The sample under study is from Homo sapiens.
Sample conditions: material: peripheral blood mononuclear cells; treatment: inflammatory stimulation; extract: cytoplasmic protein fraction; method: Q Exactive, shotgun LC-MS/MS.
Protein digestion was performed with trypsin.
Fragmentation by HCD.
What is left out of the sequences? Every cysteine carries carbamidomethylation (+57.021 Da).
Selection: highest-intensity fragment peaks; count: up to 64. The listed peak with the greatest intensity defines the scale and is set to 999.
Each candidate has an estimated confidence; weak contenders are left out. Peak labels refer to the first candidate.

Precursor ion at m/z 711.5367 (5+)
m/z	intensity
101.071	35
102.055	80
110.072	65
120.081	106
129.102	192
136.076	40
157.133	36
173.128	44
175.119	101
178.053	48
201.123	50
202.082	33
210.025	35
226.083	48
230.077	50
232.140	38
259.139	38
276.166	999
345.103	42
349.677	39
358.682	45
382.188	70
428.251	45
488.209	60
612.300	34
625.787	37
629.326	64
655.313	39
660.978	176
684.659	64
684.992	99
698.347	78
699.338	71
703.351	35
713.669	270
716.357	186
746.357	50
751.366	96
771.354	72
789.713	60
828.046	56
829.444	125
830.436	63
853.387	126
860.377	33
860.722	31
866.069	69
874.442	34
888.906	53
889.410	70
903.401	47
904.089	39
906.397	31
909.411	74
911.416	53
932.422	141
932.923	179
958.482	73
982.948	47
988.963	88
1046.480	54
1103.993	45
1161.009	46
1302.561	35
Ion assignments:
* 276.166 = y2
* 713.669 = y19^3+
* 716.357 = b7
* 660.978 = y17^3+
* 829.444 = b8
* 120.081 = immonium F
* 175.119 = y1
* 684.992 = y18^3+ isotope
* 751.366 = y20^3+
* 102.055 = immonium E
* 698.347 = b7-H2O
* 958.482 = b9
* 771.354 = y13^2+
* 699.338 = b7-NH3
* 382.188 = y6^2+
* 866.069 = y23^3+
* 110.072 = immonium H
* 684.659 = y18^3+
* 629.326 = b6
* 789.713 = y21^3+
* 488.209 = internal SRED
* 828.046 = y22^3+
* 201.123 = internal SL
* 230.077 = internal ND
* 358.682 = b7^2+
* 428.251 = b4
* 173.128 = internal SL-CO
* 345.103 = internal NDD
* 349.677 = b7-H2O^2+
* 259.139 = y2-NH3
* 625.787 = y10^2+
* 1302.561 = b12
* 612.300 = b6-NH3
* 202.082 = internal SN
Best match: KALDSNSLENDDLSAPGREPGHFNPESREDTR (99%)
Calculated monoisotopic mass: 3552.6465 Da
Share of listed intensity explained: 66%
Cleavages seen: 16 of 31
From protein: Leucine-rich repeat flightless-interacting protein 1 (LRRFIP1, Q32MZ4)
Position in protein: 762-793
Protein's organism: Homo sapiens
Residues whose order the peaks leave open: K1-D4, S5-N6, P16-E19, P20-H22, F23-E26, S27-D30